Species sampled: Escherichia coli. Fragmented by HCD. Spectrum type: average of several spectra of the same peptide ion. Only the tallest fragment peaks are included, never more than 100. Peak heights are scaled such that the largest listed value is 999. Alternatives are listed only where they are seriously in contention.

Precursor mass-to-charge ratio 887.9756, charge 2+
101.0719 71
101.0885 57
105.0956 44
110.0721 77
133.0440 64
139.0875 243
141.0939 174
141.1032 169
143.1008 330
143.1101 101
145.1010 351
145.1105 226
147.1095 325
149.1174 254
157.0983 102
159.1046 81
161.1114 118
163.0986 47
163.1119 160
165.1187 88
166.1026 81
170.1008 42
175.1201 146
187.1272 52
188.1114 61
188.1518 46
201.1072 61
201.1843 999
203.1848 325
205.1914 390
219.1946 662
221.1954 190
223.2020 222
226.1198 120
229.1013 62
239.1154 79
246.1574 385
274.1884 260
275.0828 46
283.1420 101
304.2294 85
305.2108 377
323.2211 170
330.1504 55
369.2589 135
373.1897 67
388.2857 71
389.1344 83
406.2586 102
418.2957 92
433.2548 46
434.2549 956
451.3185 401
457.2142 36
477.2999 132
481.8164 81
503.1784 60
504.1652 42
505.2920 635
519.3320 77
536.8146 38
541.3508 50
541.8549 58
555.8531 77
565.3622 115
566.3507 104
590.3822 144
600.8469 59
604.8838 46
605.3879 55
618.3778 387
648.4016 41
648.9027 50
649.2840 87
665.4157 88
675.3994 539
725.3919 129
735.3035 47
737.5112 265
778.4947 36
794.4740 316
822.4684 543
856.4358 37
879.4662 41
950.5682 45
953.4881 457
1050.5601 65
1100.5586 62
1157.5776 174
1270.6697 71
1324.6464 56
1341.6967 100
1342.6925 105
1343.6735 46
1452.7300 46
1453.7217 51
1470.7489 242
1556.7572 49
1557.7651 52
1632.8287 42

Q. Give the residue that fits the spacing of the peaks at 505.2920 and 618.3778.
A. Observed difference: 113.0858. Matching residue: leucine or isoleucine (L/I). Residue mass: 113.0841.

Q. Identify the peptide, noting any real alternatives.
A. (itraq8)-EALGFPMC(cam)NK(itraq8)
Confidence: secure

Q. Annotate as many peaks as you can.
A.
- immonium C(cam), 133.04
- tag ion, 305.21
- internal PMC(cam), 389.13
- a(1), 406.26
- b(1), 434.25
- y(1), 451.32
- a(2), 477.30
- internal PMC(cam)N, 503.18
- b(2), 505.29
- y(2), 565.36
- a(3), 590.38
- b(3), 618.38
- b(4), 675.40
- y(3), 725.39
- a(5), 794.47
- b(5), 822.47
- y(4), 856.44
- precursor-17(2+), 879.47
- y(5), 953.49
- b(7), 1050.56
- y(6), 1100.56
- y(7), 1157.58
- y(8), 1270.67
- b(9), 1324.65
- y(9), 1341.70
- y(9) isotope, 1342.69
- y(9) 2nd isotope, 1343.67

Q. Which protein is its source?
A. Glycine--tRNA ligase alpha subunit (glyQ, P00960), residues 292 to 301.

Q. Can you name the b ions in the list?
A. b1, b2, b3, b4, b5, b7 and b9.